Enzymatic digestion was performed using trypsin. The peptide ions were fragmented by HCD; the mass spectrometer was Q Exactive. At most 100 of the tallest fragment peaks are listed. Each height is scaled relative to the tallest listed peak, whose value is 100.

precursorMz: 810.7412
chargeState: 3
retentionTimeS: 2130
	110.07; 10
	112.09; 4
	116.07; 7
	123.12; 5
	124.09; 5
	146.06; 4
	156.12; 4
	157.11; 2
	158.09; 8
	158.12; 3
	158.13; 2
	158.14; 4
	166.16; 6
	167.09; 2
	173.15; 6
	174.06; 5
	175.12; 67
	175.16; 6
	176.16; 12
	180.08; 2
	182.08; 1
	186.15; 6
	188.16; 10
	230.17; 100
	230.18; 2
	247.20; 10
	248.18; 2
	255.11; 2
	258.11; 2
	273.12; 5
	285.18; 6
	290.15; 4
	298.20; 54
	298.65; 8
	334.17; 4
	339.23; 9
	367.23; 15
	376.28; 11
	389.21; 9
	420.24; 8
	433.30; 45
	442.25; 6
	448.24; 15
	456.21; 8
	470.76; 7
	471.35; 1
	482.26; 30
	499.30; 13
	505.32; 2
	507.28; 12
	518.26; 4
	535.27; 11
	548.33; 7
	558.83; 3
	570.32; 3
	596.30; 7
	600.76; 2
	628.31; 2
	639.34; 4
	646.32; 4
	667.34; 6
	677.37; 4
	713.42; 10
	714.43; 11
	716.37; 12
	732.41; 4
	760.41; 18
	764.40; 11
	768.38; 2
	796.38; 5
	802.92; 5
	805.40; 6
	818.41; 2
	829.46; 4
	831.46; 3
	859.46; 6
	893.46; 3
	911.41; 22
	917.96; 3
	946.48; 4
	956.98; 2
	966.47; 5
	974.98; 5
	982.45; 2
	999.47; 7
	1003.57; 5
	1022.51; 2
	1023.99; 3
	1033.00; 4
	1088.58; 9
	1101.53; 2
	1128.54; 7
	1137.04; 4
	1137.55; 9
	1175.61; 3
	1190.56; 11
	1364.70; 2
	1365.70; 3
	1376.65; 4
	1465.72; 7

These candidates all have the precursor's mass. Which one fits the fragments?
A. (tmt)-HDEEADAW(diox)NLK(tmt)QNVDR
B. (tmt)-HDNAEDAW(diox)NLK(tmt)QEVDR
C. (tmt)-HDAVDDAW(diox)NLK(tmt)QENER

Best fit: B
A count of matched b and y ions gives 7 for A, 23 for B and 5 for C.

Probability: 90%
Marked peaks:
m/z 110.07: H immonium
m/z 112.09: R-NH3 immonium
m/z 157.11: y1-H2O+
m/z 158.09: y1-NH3+
m/z 175.12: y1+
m/z 230.17: tag ion
m/z 273.12: y2-NH3+
m/z 290.15: y2+
m/z 298.65: b3++
m/z 334.17: b4++
m/z 339.23: a1+
m/z 367.23: b1+
m/z 389.21: y3+
m/z 456.21: b6++
m/z 482.26: b2+
m/z 518.26: y4+
m/z 558.83: y7++
m/z 596.30: b3+
m/z 600.76: b8++
m/z 628.31: y5-H2O+
m/z 639.34: a4+
m/z 646.32: y5+
m/z 667.34: b4+
m/z 716.37: y9-NH3++
m/z 760.41: y10++
m/z 768.38: a5+
m/z 796.38: b5+
m/z 911.41: b6+
m/z 917.96: y13++
m/z 956.98: b12++
m/z 966.47: y14-NH3++
m/z 974.98: y14++
m/z 982.45: b7+
m/z 1003.57: y6+
m/z 1023.99: y15-NH3++
m/z 1128.54: b15++